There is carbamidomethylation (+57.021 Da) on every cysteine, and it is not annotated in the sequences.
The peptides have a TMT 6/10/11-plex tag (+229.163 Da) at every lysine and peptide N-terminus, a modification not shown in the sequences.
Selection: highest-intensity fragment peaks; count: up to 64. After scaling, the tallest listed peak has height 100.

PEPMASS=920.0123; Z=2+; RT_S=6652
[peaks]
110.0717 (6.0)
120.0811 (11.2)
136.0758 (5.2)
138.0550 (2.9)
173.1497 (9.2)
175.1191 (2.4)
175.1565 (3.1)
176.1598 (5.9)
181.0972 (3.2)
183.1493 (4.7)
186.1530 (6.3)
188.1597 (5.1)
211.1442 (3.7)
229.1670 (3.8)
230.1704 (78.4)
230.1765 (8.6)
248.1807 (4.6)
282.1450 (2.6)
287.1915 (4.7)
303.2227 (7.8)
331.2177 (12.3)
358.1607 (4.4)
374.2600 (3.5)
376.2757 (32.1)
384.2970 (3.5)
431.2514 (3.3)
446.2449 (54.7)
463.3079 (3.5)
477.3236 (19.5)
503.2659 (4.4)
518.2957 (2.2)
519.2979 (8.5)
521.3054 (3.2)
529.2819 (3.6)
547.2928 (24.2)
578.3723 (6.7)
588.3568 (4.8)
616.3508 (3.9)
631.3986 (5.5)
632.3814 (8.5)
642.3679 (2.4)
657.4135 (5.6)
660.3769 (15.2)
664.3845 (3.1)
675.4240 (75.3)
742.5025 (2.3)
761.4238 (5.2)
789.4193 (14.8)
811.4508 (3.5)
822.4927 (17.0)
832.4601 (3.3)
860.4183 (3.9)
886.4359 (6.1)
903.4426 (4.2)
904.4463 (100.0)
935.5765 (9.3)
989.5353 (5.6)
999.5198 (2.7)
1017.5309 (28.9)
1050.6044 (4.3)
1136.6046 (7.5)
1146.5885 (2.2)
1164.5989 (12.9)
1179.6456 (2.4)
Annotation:
m/z 376.2757: y1
m/z 477.3236: y2
m/z 578.3723: y3
m/z 675.4240: y4
m/z 822.4927: y5
m/z 935.5765: y6
m/z 1050.6044: y7
m/z 1179.6456: y8
m/z 331.2177: b1
m/z 446.2449: b2
m/z 547.2928: b3
m/z 660.3769: b4
m/z 789.4193: b5
m/z 904.4463: b6
m/z 1017.5309: b7
m/z 1164.5989: b8
m/z 657.4135: y4-H2O
m/z 529.2819: b3-H2O
m/z 642.3679: b4-H2O
m/z 886.4359: b6-H2O
m/z 999.5198: b7-H2O
m/z 1146.5885: b8-H2O
m/z 303.2227: a1
m/z 519.2979: a3
m/z 632.3814: a4
m/z 761.4238: a5
m/z 989.5353: a7
m/z 1136.6046: a8
m/z 358.1607: internal LED
m/z 120.0811: imm(F)
m/z 230.1704: whole tag
Rank 1: TDTLEDLFPTTK
Probability: 0.99
Competing matches: none
Mods: only the fixed ones
Monoisotopic mass: 1838.0079 Da
Matched intensity: 81%
Cleavages seen: 11 of 11
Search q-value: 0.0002
Species: Homo sapiens

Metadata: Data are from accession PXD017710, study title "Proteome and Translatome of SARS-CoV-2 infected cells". organism=Homo sapiens. The sample: run type: fraction series; material: cells; fraction: 5. Digested with trypsin. These are HCD spectra acquired on Q Exactive HF.